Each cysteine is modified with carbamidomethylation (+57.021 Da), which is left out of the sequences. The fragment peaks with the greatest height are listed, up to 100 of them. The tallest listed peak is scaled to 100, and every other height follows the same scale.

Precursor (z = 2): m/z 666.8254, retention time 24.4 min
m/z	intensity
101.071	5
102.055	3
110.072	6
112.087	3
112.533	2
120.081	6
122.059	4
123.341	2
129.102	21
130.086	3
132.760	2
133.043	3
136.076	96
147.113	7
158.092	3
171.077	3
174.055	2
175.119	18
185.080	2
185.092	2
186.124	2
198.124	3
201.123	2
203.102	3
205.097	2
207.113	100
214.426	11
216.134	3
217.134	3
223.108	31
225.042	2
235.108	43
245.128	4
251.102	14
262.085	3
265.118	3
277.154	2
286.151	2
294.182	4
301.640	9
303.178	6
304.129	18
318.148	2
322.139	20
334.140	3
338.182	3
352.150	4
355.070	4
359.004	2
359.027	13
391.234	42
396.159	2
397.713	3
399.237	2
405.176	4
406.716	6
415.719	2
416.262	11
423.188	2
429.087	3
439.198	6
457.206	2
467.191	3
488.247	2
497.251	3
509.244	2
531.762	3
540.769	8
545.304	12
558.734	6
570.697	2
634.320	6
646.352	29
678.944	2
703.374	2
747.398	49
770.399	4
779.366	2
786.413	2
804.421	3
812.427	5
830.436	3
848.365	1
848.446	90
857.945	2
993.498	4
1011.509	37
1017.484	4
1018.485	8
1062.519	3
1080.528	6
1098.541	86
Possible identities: {"AYSYTTTELQR": "almost certain"}
Mods: none
Elemental formula: C58H89N15O21
Matched intensity: 73%
Bond coverage: 9 of 10
Observed mass: 1331.636 Da
Stretches of unproven order: A1-Y2
Ion assignments: 175.119 y_1, 303.178 y_2, 416.262 y_3, 545.304 y_4, 646.352 y_5, 747.398 y_6, 848.446 y_7, 1011.509 y_8, 1098.541 y_9, 235.108 b_2, 322.139 b_3, 158.092 y_1-NH3, 286.151 y_2-NH3, 399.237 y_3-NH3, 830.436 y_7-H2O, 415.719 y_7-H2O 2+, 993.498 y_8-H2O, 497.251 y_8-H2O 2+, 1080.528 y_9-H2O, 540.769 y_9-H2O 2+, 304.129 b_3-H2O, 467.191 b_4-H2O, 207.113 a_2, 185.092 int(TT-H2O), 203.102 int(TT), 223.108 int(YS-CO), 251.102 int(YS), 265.118 int(YT), 334.140 int(SYT-H2O), 352.150 int(SYT), 101.071 imm Q, 102.055 imm E, 112.087 imm R-NH3, 136.076 imm Y

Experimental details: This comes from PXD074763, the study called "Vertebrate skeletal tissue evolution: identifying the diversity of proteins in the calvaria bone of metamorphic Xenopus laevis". Source organism: Xenopus laevis. Sample conditions: material: calvaria bone (frontoparietal); time: stage NF60 (metamorphic tadpole). Digestion enzyme: trypsin. Instrument and fragmentation method: Q Exactive HF-X, HCD.